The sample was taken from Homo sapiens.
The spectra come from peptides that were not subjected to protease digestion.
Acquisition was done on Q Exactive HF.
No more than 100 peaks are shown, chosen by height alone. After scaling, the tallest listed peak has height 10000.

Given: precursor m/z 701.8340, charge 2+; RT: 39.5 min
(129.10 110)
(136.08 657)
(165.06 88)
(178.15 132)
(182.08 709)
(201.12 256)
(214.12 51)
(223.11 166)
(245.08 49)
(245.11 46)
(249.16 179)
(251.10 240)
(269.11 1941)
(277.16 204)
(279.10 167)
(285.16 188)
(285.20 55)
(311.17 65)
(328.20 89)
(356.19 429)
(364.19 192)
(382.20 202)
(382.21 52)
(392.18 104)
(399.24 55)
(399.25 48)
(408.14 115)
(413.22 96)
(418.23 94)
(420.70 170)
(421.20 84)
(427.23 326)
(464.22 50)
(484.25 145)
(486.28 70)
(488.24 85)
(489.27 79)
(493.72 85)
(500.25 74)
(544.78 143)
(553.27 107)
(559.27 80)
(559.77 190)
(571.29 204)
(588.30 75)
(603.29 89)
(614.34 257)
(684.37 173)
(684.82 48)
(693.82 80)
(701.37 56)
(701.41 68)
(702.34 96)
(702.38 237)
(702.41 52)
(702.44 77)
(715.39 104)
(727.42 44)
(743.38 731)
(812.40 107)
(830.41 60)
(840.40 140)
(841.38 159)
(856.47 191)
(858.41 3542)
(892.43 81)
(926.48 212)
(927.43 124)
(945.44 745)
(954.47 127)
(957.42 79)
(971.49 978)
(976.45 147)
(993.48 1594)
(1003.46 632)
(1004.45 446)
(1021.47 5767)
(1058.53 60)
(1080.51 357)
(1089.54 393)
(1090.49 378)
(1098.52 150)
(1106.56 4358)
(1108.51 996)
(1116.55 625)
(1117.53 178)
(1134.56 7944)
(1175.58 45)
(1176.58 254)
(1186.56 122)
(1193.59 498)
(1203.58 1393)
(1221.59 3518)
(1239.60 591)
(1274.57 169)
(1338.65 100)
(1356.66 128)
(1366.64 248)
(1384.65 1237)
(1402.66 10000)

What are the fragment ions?
136.08 [imm. Y]; 182.08 [y1]; 201.12 [int LS]; 245.08 [int ED]; 249.16 [int YL-28]; 251.10 [y2-18]; 269.11 [y2]; 277.16 [int YL]; 279.10 [int DY]; 285.20 [b2]; 364.19 [y3-18]; 382.20 [y3]; 392.18 [int DYL]; 399.25 [b3]; 408.14 [int EDY]; 420.70 [b7-18(2+)]; 421.20 [b7-17(2+)]; 486.28 [b4]; 559.27 [b9-17(2+)]; 614.34 [b5]; 715.39 [a6]; 743.38 [b6]; 830.41 [a7]; 840.40 [b7-18]; 841.38 [b7-17]; 858.41 [b7]; 993.48 [a8]; 1003.46 [b8-18]; 1004.45 [b8-17]; 1021.47 [b8]; 1106.56 [a9]; 1116.55 [b9-18]; 1117.53 [b9-17]; 1134.56 [b9]; 1193.59 [a10]; 1203.58 [b10-18]; 1221.59 [b10]; 1274.57 [y10]; 1402.66 [p]

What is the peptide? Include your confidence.
1) KRNSQEDYLSY, probability 99%